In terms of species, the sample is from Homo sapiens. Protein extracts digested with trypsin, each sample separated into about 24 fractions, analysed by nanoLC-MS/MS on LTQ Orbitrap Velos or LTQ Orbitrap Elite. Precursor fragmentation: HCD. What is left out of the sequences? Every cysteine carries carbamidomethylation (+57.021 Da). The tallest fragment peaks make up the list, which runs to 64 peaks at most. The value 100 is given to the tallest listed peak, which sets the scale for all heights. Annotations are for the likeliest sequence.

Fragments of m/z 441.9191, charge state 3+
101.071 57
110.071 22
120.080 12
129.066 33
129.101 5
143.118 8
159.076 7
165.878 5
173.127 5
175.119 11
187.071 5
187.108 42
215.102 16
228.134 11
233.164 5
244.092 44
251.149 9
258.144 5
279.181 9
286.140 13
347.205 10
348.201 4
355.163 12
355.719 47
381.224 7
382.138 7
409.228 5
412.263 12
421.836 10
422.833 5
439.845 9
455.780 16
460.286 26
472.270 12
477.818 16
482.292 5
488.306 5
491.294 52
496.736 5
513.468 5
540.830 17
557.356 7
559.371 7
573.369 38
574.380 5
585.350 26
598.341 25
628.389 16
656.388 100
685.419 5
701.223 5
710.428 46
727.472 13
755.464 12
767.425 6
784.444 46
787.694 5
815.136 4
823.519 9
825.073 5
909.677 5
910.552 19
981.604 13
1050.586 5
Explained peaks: 175.119 -> y1, 347.205 -> y3, 460.286 -> y4, 573.369 -> y5, 710.428 -> y6, 355.719 -> y6++, 823.519 -> y7, 412.263 -> y7++, 910.552 -> y8, 455.780 -> y8++, 491.294 -> y9++, 540.830 -> y10++, 598.341 -> y11++, 129.066 -> b2, 244.092 -> b3, 482.292 -> y9-H2O++, 101.071 -> a2, 159.076 -> int(AS), 187.071 -> int(AD), 187.108 -> int(DV-CO), 215.102 -> int(DV), 251.149 -> int(IH), 258.144 -> int(VAS), 286.140 -> int(ADV), 110.071 -> imm(H)
Top candidate: GADVASIHLLTAR, almost certain, 99%
Modifications: none
Calculated mass: 1322.7306 Da
Precursor mass error: +3.6 ppm
Intensity explained: 57%
Bonds covered: 10 of 12
Precursor neutral mass: 1322.735 Da